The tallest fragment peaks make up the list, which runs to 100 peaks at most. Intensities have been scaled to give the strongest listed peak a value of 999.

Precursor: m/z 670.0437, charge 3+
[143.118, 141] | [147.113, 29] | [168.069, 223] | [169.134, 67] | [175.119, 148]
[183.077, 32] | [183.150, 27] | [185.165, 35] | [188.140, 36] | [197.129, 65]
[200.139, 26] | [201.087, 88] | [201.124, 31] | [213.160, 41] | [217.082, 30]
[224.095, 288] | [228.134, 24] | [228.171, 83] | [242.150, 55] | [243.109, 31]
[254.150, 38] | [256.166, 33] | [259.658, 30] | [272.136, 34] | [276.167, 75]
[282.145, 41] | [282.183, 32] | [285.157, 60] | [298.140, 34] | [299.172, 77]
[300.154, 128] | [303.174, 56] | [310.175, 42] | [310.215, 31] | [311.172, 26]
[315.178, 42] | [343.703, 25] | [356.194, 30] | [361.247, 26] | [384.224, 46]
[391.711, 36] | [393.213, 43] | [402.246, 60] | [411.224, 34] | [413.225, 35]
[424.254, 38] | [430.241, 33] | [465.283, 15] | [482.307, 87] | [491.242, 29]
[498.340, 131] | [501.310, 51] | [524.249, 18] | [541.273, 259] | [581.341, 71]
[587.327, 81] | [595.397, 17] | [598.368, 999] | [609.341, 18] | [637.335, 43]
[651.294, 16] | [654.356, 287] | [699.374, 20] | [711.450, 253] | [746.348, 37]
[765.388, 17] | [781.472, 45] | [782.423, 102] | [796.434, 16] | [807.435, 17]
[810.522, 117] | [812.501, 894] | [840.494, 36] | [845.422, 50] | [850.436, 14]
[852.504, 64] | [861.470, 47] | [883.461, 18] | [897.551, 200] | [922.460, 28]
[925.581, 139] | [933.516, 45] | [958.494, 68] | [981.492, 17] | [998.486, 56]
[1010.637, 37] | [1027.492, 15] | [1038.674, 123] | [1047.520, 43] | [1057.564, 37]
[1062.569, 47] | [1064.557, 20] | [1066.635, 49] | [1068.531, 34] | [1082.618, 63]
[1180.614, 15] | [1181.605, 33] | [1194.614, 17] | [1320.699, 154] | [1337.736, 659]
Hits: {"(cam)-LQNQLQTDLSVIPVINR": "65%"}
Measured neutral mass: 2007.109 Da
Peak annotations: 175.119 [y1] | 402.246 [y3] | 501.310 [y4] | 598.368 [y5] | 711.450 [y6] | 810.522 [y7] | 897.551 [y8] | 1010.637 [y9] | 299.172 [b2] | 541.273 [b4] | 654.356 [b5] | 782.423 [b6] | 883.461 [b7] | 998.486 [b8] | 272.136 [y2-17] | 581.341 [y5-17] | 1337.736 [y12-17] | 282.145 [b2-17] | 524.249 [b4-17] | 637.335 [b5-17] | 765.388 [b6-17] | 143.118 [a1] | 169.134 [int. PV-28] | 185.165 [int. VI-28] | 197.129 [int. PV] | 200.139 [int. IN-28] | 201.124 [int. LS] | 213.160 [int. VI] | 217.082 [int. TD] | 228.134 [int. IN] | 242.150 [int. QL] | 243.109 [int. QN] | 310.215 [int. VIP] | 356.194 [int. NQL] | 424.254 [int. PVIN]

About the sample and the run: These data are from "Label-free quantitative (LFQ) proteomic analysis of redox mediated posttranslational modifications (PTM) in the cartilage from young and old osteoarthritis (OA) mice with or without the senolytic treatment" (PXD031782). The sample material stems from Mus musculus. Recorded for this sample: strain: C57BL/6; material: knee joint cartilage; health: osteoarthritis (anterior cruciate ligament transection). Digestion: trypsin. Data were collected on Q Exactive HF.